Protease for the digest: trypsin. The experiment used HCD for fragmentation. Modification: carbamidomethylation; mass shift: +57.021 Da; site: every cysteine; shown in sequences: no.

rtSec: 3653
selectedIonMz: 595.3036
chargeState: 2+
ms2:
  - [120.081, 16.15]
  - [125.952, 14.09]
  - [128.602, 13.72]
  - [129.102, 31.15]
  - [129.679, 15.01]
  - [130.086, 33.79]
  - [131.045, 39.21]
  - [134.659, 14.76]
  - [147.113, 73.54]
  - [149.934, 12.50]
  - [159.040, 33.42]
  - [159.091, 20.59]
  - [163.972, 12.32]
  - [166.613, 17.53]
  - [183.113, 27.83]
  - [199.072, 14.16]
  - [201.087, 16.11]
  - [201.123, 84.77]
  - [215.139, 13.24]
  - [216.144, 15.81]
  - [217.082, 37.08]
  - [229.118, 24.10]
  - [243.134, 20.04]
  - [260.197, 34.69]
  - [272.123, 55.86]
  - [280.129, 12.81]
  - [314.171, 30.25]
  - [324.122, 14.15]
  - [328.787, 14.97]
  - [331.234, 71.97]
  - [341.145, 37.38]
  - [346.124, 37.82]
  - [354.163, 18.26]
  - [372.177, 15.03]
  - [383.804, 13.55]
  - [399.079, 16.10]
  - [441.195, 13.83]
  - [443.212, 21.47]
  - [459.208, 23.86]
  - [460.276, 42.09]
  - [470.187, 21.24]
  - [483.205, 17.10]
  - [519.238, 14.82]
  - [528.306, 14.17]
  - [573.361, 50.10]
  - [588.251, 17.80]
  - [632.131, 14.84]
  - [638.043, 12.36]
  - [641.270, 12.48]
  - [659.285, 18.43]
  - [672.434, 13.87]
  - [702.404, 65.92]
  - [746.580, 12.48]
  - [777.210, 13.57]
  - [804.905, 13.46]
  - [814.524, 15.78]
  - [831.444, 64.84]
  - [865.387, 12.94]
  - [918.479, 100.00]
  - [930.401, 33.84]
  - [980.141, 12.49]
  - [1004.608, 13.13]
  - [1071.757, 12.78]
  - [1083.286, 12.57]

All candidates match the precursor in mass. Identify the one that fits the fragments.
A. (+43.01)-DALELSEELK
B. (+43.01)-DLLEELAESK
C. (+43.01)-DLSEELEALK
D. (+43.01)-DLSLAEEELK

(C)
Matched b and y ions by option: 4 for A, 4 for B, 11 for C and 7 for D.

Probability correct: 0.99
Annotated peaks: 147.113 [y1], 260.197 [y2], 331.234 [y3], 460.276 [y4], 573.361 [y5], 702.404 [y6], 831.444 [y7], 918.479 [y8], 159.040 [b1], 272.123 [b2], 930.401 [b8], 129.102 [y1-H2O], 130.086 [y1-NH3], 341.145 [b3-H2O], 470.187 [b4-H2O], 131.045 [a1], 183.113 [int. LS-H2O], 199.072 [int. SE-H2O], 201.087 [int. EA], 201.123 [int. LS], 215.139 [int. EL-CO], 217.082 [int. SE], 243.134 [int. EL], 314.171 [int. LEA], 346.124 [int. SEE], 354.163 [int. EEL-H2O], 372.177 [int. EEL], 443.212 [int. ELEA], 459.208 [int. LSEE]